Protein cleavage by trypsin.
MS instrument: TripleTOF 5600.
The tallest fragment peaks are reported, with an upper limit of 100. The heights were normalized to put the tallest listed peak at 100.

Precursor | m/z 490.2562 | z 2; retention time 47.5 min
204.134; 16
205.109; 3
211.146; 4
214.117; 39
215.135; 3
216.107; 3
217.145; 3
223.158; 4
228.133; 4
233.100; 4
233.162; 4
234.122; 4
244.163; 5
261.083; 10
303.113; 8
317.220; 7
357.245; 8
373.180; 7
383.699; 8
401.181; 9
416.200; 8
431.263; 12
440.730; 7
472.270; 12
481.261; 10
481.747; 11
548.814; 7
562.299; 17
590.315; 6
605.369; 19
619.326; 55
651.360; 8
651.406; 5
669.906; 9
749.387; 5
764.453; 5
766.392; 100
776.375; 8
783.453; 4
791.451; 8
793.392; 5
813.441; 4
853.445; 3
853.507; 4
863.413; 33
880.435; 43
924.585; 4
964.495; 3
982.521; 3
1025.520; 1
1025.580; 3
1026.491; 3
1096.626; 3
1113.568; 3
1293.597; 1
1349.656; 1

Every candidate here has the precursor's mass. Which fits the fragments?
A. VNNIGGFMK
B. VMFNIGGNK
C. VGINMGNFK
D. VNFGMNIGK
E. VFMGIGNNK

Choose D, VNFGMNIGK.

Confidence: 0.99
Fragment annotation: y2 204.134 | b2 214.117 | internal-NI 228.133 | internal-GMN 303.113 | y3 317.220 | y7 2+ 383.699 | b4-NH3 401.181 | internal-GMNI 416.200 | y4 431.263 | parent-NH3 2+ 481.747 | y5 562.299 | y6 619.326 | y7 766.392 | b7 776.375 | y8-NH3 863.413 | y8 880.435